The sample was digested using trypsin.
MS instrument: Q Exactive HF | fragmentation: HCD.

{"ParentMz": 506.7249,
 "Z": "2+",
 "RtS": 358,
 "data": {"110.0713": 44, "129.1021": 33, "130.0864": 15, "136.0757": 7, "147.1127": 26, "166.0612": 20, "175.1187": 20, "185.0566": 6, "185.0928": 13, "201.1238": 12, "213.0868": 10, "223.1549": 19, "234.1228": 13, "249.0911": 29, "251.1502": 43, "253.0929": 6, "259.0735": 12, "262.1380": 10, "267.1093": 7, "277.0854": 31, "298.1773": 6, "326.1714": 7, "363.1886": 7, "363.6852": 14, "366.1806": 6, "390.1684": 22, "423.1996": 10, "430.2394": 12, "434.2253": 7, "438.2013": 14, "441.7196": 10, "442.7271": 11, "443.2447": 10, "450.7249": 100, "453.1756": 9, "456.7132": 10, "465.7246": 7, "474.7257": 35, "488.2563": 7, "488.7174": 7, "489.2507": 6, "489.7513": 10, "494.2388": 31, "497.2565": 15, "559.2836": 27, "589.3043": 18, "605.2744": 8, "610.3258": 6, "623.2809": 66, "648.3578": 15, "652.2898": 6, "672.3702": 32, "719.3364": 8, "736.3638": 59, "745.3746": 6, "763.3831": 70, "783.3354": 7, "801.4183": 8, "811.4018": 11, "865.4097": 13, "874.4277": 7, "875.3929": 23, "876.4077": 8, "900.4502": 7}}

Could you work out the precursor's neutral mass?
The calculation (m/z − 1.00728) × 2 returns 1011.435 Da.

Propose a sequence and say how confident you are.
1) M[+15.9949]ELEAM[+15.9949]TR | firm

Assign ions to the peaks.
ion	m/z
y(1)	175.1187
b(2)-CH4SO	213.0868
a(2)	249.0911
b(2)-H2O	259.0735
b(2)	277.0854
b(3)-CH4SO	326.1714
b(3)	390.1684
y(3)	423.1996
y(4)-CH4SO	430.2394
precursor-CH4SO(2+)	474.7257
y(4)	494.2388
y(5)-CH4SO	559.2836
y(5)-H2O	605.2744
y(5)	623.2809
y(6)-CH4SO	672.3702
y(6)-NH3	719.3364
y(6)	736.3638
y(7)	865.4097
Further peaks fit a co-eluting peptide: LHDTLATDK, charge 2, m/z 507.27; its peaks: y(1) 147.1127, b(2) 251.1502, y(2) 262.1380, y(3) 363.1886, y(4) 434.2253, y(6) 648.3578, y(7) 763.3831